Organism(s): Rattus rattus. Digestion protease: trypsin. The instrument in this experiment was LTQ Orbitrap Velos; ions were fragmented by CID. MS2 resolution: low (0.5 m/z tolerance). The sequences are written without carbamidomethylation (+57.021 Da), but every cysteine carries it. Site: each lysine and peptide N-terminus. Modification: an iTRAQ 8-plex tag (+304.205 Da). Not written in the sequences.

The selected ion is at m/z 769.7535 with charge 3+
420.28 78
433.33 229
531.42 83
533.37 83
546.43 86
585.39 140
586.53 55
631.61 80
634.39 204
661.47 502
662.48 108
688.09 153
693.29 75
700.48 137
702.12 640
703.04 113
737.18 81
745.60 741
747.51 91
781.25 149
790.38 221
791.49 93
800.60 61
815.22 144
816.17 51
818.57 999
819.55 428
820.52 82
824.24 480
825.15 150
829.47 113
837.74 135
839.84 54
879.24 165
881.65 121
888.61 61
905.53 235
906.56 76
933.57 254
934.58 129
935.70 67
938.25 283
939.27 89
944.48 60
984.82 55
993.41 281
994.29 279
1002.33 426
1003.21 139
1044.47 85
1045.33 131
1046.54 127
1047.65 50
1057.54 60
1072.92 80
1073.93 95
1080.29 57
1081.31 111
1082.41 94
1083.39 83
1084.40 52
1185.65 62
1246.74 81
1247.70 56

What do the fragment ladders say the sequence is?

Neutral precursor mass: 2306.239 Da, from m/z 769.7535 at charge 3+.

Here is the y series, read from the C-terminus and starting from water plus a proton (19.018):
y ion 420.28: +401.26 = residues not identified by this step
y ion 533.37: +113.09 = L/I
y ion 634.39: +101.02 = T
y ion 747.51: +113.12 = L/I
y ion 818.57: +71.06 = A
y ion 933.57: +115.00 = D
y ion 1246.74: +313.17 = residues not identified by this step
The gap from the last y ion to the whole peptide (MH+) is 1060.51, which corresponds to residues not identified by this step

From a start of one proton (1.007), the b ions read from the N-terminal end:
b1 433.33: +432.32 = Q with the terminal +304.21
b2 546.43: +113.10 = L/I
b3 661.47: +115.04 = D
b4 790.38: +128.91 = E
b5 905.53: +115.15 = D

Given the precursor mass, the b ion at 905.53 and the y ion at 1246.74 break bonds that are 155.98 apart: R

Combined: QLDEDR[313.17 Da]DALTL[401.26 Da]. These steps give only the mass of each gap. Leu and Ile weigh the same, so both are written L.

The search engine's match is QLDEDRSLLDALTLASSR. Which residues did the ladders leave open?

- SLL: calculated 313.200, observed 313.17
- ASSR: calculated 401.202, observed 401.26
Calculated mass 2306.238 Da; observed 2306.239 Da.

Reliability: 0.99
Assignments: 420.28 is y4 | 433.33 is b1 | 531.42 is b6^2 | 533.37 is y5 | 546.43 is b2 | 631.61 is b8^2 | 634.39 is y6 | 661.47 is b3 | 662.48 is b3+i | 688.09 is b9^2 | 702.12 is y13^2 | 745.60 is b10^2 | 747.51 is y7 | 781.25 is b11^2 | 790.38 is b4 | 791.49 is b4+i | 800.60 is y8-H2O | 818.57 is y8 | 819.55 is y8+i | 824.24 is y15^2 | 837.74 is b12^2 | 879.24 is b13-H2O^2 | 881.65 is y16^2 | 905.53 is b5 | 906.56 is b5+i | 933.57 is y9 | 934.58 is y9+i | 938.25 is y17^2 | 944.48 is b14^2 | 1246.74 is y12 | 1247.70 is y12+i